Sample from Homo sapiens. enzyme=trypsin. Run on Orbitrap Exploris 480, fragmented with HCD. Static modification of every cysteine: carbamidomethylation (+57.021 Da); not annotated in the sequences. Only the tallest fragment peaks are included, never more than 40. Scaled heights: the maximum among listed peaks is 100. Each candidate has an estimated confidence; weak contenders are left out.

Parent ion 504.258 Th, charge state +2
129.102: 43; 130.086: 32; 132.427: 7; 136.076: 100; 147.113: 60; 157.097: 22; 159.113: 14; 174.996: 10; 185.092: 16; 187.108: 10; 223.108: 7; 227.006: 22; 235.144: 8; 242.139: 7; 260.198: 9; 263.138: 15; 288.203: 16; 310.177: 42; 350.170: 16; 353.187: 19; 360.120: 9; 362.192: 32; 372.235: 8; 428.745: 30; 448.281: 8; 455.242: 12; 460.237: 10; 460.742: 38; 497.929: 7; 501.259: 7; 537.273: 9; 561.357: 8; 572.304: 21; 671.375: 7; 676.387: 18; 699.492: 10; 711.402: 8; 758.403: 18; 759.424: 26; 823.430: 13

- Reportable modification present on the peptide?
  Yes, specifically oxidation on M3.

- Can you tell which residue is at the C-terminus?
  K (lysine).

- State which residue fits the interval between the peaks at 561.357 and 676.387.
  Observed 115.030, residue mass 115.027, matched to aspartate (D).

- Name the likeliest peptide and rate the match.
  SPM(+15.99)DLSTIK
Estimated probability: 99%
Next best: nothing close

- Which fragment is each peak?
  147.113 is y1+, 129.102 is y1-H2O+, 460.742 is y8++, 130.086 is y1-NH3+, 428.745 is y8-CH4SO++, 759.424 is y7-CH4SO+, 157.097 is a2+, 676.387 is y6+, 185.092 is b2+, 823.430 is y7+, 260.198 is y2+, 360.120 is int. PM(+15.99)D, 448.281 is y4+, 561.357 is y5+

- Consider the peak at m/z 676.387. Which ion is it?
  m/z 676.387 = y6+; the last 6 residues (DLSTIK), charge 1+.